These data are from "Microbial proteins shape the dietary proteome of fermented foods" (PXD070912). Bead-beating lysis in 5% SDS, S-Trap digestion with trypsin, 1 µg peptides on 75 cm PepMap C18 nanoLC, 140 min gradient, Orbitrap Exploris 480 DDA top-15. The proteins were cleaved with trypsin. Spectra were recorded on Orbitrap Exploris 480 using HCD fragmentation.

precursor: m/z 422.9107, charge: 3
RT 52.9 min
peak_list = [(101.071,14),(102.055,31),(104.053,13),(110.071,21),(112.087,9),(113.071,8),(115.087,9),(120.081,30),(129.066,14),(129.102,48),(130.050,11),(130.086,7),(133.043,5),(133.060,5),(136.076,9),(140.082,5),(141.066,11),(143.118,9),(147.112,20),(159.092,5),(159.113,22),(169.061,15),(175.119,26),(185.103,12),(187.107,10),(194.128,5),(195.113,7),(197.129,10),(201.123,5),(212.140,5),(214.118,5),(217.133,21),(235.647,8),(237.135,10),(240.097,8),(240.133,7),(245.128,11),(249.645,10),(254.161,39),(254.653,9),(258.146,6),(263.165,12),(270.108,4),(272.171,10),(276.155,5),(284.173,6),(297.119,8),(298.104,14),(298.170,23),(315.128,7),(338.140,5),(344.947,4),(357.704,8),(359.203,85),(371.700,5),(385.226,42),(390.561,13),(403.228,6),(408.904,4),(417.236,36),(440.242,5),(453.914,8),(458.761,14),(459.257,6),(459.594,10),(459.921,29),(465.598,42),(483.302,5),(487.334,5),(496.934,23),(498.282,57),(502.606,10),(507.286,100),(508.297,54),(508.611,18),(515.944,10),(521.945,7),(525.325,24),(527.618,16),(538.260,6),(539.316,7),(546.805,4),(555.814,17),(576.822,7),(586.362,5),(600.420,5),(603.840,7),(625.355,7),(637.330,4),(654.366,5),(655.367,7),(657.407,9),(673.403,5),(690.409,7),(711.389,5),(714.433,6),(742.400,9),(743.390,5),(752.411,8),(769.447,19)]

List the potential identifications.
PRPFPFPRPR (0.99)

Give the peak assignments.
175.119 y1, 272.171 y2, 525.325 y4, 263.165 y4++, 769.447 y6, 385.226 y6++, 458.761 y7++, 507.286 y8++, 390.561 y9+++, 254.161 b2, 498.282 b4, 249.645 b4++, 298.170 b5++, 742.400 b6, 371.700 b6++, 546.805 b9++, 508.297 y4-NH3, 254.653 y4-NH3++, 655.367 y5-NH3, 752.411 y6-NH3, 576.822 y9-NH3++, 237.135 b2-NH3, 417.236 precursor-NH3+++, 112.087 R-NH3 immonium, 120.081 F immonium